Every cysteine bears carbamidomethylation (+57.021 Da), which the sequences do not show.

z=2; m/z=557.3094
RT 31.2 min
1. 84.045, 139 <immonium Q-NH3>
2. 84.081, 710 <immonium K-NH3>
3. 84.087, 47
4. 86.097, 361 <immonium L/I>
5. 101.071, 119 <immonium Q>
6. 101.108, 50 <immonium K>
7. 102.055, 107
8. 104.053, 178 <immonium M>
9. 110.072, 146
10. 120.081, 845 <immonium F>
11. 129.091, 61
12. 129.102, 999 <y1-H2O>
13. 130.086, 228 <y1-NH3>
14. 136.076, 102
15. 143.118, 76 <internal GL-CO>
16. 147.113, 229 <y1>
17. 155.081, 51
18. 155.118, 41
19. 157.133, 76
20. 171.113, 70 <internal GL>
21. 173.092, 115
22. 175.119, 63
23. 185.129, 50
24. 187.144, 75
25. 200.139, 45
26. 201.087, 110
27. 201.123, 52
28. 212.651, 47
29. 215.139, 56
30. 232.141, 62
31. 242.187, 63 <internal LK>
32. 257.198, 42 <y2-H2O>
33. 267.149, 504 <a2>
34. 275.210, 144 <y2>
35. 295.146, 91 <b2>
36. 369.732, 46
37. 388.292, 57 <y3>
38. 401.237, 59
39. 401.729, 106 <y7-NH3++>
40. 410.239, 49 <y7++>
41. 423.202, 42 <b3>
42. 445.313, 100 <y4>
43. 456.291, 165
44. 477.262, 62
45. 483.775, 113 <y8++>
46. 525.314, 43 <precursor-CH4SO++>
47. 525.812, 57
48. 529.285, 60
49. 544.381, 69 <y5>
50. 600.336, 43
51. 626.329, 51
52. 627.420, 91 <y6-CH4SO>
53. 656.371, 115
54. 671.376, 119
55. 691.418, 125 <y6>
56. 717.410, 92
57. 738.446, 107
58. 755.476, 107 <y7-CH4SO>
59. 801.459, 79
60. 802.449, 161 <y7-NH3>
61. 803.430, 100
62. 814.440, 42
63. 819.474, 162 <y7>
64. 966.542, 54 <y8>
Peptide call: FFQM(ox)VGLKK, 99%
Chemical formula: C53H84N12O12S; Mass error: -0.9 ppm; Matched intensity: 71%; Cleavages seen: 8 of 8; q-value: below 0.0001; Source protein: Parvalbumin alpha (Pvalb, P32848); Taxon: Mus musculus; Neutral mass: 1112.604 Da

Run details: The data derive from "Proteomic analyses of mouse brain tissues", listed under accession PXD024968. Species of origin: Mus musculus. Digestion: trypsin. The instrument in this experiment was Q Exactive HF; ions were fragmented by HCD.